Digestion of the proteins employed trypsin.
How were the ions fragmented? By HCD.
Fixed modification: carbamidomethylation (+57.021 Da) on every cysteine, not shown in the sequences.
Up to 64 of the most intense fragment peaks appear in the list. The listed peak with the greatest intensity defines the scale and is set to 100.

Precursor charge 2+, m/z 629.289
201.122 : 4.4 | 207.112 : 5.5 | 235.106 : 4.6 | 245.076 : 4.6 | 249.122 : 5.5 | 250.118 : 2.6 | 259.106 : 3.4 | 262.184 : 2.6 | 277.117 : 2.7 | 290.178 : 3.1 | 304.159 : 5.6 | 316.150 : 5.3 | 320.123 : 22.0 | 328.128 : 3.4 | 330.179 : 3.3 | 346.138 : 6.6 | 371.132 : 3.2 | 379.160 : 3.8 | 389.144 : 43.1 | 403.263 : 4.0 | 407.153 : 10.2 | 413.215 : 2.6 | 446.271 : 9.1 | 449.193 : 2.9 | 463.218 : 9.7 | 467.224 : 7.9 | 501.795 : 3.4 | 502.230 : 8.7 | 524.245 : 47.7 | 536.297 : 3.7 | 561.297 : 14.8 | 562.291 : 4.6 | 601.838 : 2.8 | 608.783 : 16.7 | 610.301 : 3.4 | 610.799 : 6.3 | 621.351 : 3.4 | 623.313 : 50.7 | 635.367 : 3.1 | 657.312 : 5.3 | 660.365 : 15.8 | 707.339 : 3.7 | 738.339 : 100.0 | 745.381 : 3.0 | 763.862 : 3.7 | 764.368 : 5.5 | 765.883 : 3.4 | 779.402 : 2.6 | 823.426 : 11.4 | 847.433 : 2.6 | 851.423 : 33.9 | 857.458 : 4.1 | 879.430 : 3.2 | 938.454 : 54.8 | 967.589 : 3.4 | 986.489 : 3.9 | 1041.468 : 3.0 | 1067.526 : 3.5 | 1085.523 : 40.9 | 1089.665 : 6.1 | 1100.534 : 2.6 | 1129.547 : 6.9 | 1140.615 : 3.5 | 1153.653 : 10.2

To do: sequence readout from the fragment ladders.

The uncharged mass of the precursor at m/z 629.289 (2+) is 1256.563 Da.

y ladder, read from the C-terminal end, beginning with water plus a proton (19.018):
y2 304.159: +285.141 = a gap (could be E + R, or V + W, in either order)
y3 467.224: +163.065 = Y
y4 524.245: +57.021 = G
y5 623.313: +99.068 = V
y6 738.339: +115.026 = D
y7 851.423: +113.084 = L/I
y8 938.454: +87.031 = S
y9 1085.523: +147.069 = F
Gap between the last y ion and the whole peptide (MH+): 172.05 = a gap (could be D + G, in either order)

With a proton (1.007) as the starting point, the b ladder from the N-terminus reads:
b(n) 320.123: +319.116 = residues left unassigned
b(n) 407.153: +87.030 = S

From these steps alone: [gap 172.05]FSLDVGY[gap 285.141]. Leu and Ile weigh the same, so both are written L.

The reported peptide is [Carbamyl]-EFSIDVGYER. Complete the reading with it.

172.05 = [Carbamyl]-E (calculated 172.048)
285.141 = ER (calculated 285.144)
Calculated mass 1256.567 Da; observed 1256.563 Da.

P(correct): 99%
Peak labels: 738.339 (y6) | 938.454 (y8) | 623.313 (y5) | 524.245 (y4) | 389.144 (b3-18) | 1085.523 (y9) | 851.423 (y7) | 320.123 (b2) | 407.153 (b3) | 463.218 (FSID internal) | 502.230 (b4-18) | 467.224 (y3) | 304.159 (y2) | 207.112 (FS-28 internal) | 316.150 (SID internal) | 235.106 (FS internal) | 201.122 (SI internal) | 379.160 (a3)